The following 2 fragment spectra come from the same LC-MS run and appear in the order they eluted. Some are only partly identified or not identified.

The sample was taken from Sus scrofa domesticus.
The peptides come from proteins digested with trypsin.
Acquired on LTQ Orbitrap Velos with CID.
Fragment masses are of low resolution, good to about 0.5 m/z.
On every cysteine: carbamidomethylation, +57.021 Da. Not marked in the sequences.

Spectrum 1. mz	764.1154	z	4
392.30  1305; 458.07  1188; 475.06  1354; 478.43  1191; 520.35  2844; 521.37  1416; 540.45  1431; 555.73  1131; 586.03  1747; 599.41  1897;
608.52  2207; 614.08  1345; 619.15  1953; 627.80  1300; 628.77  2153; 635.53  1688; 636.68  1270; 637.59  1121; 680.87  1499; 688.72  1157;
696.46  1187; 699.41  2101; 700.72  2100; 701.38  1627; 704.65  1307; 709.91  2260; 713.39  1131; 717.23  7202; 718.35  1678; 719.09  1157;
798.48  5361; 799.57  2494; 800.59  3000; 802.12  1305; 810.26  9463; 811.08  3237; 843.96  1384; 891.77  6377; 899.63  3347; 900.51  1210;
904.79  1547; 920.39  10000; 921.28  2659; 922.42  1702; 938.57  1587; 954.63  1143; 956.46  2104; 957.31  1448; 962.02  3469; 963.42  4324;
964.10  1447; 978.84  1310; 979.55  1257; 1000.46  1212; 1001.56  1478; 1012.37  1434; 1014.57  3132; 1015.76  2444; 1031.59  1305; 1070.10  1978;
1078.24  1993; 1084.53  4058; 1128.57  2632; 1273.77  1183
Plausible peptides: no peptide assigned

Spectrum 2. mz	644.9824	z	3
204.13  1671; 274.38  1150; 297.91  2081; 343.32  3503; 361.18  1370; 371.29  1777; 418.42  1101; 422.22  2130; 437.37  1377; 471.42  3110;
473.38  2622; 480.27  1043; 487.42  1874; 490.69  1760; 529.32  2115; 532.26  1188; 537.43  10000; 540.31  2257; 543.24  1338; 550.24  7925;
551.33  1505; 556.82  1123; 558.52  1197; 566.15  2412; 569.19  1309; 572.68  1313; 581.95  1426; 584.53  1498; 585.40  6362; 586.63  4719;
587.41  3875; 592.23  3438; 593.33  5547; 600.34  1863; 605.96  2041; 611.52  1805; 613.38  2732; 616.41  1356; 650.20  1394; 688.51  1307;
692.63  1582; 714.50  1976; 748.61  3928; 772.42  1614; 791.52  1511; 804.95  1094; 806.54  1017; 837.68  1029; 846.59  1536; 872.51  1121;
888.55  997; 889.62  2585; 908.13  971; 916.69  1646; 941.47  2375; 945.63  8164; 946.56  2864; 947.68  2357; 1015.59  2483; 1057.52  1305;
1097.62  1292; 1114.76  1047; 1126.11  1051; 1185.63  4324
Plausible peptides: none found